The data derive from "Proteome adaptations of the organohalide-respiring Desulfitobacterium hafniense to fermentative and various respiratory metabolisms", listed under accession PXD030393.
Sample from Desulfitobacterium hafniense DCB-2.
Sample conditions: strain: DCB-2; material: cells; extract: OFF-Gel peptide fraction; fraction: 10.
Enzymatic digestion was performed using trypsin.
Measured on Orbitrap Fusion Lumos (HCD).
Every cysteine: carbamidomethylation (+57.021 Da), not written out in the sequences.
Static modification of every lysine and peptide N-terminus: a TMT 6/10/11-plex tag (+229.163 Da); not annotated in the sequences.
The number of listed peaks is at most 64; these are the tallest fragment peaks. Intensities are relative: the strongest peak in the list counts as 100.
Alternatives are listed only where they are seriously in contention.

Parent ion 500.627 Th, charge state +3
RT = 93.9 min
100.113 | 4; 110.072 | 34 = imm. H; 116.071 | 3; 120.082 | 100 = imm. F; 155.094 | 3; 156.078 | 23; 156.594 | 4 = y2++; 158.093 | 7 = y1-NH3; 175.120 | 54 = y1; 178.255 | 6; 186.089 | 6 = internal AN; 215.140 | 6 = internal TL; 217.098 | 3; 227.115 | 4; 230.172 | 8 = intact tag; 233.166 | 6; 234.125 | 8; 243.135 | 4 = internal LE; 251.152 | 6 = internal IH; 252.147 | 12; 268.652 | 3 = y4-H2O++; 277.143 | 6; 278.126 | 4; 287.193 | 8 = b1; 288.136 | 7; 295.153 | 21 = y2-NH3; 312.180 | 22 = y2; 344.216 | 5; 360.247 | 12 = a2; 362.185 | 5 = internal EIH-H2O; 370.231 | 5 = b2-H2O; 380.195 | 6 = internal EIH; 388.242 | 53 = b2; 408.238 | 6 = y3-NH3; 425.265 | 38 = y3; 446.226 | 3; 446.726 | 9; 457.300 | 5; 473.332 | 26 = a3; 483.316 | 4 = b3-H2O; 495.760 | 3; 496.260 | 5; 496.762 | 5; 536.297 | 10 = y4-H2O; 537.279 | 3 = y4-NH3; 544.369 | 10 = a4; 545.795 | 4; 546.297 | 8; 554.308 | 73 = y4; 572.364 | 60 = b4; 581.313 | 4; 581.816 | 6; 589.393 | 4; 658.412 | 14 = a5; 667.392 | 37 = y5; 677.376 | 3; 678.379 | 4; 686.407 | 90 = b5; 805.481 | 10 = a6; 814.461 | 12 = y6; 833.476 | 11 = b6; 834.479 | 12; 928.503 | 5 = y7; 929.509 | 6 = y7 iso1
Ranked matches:
* GTLANFLEIHR, firm
PTMs: only the fixed ones; Chemical formula: C65[13C]4H111N18[15N]O18; Monoisotopic mass: 1498.8459 Da; Backbone bonds with an ion: 9 of 10; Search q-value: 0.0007; Observed mass: 1498.859 Da